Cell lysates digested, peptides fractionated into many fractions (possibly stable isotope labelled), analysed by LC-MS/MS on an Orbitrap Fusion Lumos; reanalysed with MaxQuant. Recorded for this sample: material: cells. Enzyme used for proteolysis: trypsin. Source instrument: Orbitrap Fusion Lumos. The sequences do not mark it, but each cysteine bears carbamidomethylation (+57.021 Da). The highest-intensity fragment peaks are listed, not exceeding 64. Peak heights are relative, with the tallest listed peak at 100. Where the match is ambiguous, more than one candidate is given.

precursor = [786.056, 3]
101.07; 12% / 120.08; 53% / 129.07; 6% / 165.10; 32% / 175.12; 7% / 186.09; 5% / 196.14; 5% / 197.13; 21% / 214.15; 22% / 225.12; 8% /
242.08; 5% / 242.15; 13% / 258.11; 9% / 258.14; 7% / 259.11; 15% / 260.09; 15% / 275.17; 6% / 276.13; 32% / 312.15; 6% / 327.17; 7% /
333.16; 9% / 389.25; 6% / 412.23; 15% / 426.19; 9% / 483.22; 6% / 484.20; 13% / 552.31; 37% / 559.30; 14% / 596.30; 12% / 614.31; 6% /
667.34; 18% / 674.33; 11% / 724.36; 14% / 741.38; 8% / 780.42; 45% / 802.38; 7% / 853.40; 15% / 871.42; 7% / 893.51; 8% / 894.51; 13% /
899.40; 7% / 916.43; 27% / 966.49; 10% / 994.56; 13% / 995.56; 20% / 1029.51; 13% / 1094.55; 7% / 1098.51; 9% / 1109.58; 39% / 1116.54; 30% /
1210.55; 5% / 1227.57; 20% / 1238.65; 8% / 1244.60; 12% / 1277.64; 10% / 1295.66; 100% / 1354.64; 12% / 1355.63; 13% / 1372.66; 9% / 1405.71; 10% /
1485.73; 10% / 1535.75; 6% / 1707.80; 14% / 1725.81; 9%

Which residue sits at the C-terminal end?
K, that is, lysine.

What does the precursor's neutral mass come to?
M = (m/z − 1.00728) × 3 = 2355.146 Da.

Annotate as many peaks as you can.
101.07 a1; 120.08 imm(F); 214.15 a2; 225.12 b2-NH3; 242.15 b2; 258.11 int. QE; 258.14 y2-NH3; 260.09 int. SDG; 275.17 y2; 312.15 b3-NH3; 412.23 y3; 426.19 b4-H2O; 483.22 b5-H2O; 484.20 b5-NH3; 559.30 y4; 596.30 b6-H2O; 674.33 y5; 724.36 b7-H2O; 802.38 y6; 853.40 b8-H2O; 871.42 b8; 899.40 y7-NH3; 916.43 y7; 966.49 b9-H2O; 1029.51 y8; 1094.55 b10-H2O; 1116.54 y9; 1227.57 y10-NH3; 1244.60 y10; 1354.64 y11-H2O; 1355.63 y11-NH3; 1372.66 y11; 1485.73 y12; 1725.81 y14-NH3

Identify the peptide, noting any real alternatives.
QLSDGIQELQQSLNQDFHQK
Certainty: almost certain, 99%